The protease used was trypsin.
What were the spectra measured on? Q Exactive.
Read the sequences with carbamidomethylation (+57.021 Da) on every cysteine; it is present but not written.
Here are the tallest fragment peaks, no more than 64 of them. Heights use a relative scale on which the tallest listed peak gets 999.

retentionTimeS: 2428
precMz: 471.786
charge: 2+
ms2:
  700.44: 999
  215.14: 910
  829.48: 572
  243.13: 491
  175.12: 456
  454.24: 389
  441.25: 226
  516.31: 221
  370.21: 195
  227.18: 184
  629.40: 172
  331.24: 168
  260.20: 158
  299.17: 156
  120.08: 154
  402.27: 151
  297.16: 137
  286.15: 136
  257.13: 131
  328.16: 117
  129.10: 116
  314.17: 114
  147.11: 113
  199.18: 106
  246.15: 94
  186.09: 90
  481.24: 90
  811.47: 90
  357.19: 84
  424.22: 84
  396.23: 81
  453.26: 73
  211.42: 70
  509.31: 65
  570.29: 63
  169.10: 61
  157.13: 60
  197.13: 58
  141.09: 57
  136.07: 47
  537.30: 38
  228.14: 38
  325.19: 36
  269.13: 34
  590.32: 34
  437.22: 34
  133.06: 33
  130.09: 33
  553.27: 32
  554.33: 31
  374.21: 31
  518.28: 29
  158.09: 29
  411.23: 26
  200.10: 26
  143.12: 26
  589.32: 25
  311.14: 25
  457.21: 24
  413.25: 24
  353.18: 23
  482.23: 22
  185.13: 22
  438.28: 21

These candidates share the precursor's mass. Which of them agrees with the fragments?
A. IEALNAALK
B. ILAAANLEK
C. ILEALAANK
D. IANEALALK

It's A: IEALNAALK.

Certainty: 0.99
Ion assignments: y1-H2O (129.10) | y1-NH3 (130.09) | y1 (147.11) | int(AL-CO) (157.13) | int(NA-CO) (158.09) | int(AL) (185.13) | int(NA) (186.09) | a2 (215.14) | int(LN) (228.14) | b2 (243.13) | int(NAA) (257.13) | y2 (260.20) | int(ALN) (299.17) | b3 (314.17) | y3 (331.24) | int(ALNA) (370.21) | y4 (402.27) | y5 (516.31) | y6 (629.40) | y7 (700.44) | y8-H2O (811.47) | y8 (829.48)